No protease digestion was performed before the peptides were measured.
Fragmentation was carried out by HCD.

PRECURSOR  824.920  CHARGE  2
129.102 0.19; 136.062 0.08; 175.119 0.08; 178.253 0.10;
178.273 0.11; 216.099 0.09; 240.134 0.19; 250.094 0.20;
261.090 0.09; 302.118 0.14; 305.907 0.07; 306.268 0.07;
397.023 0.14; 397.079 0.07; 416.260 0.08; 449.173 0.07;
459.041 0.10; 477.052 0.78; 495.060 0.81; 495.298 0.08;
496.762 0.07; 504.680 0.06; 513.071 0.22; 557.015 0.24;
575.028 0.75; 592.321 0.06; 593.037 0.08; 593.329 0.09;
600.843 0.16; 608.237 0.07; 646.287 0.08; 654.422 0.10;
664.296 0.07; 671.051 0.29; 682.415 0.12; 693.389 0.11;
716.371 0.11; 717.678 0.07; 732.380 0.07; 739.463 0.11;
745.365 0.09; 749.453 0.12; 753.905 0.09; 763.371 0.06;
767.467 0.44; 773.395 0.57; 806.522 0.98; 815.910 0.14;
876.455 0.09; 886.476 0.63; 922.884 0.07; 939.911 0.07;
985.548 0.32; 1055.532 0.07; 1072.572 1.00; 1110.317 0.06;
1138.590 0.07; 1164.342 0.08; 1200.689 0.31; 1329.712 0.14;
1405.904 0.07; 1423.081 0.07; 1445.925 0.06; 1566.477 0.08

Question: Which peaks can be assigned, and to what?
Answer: 175.119 is y1 +R, 416.260 is y3 +QL, 716.371 is y6 +GQD, 773.395 is y7 +G, 886.476 is y8 +L, 985.548 is y9 +V, 1072.572 is y10 +S, 1200.689 is y11 +K, 600.843 is y11²⁺, 1329.712 is y12 +E, 449.173 is b4, 664.296 is b6 +KS, 763.371 is b7 +V, 876.455 is b8 +L, 1055.532 is y10-NH3, 592.321 is y11-NH3²⁺, 302.118 is b3-H2O, 646.287 is b6-H2O, 745.365 is b7-H2O, 815.910 is precursor-H2O²⁺

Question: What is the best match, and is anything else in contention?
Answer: STMEKSVLGGQDQLR, probability 99%

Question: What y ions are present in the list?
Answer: y1, y3, y6, y7, y8, y9, y10, y11 and y12.

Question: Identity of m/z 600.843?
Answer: Ion y11²⁺ is the peak at m/z 600.843: the last 11 residues (KSVLGGQDQLR), charge 2+.

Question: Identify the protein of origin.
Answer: WD repeat-containing protein 18 (WDR18, Q9BV38), residues 385 to 399.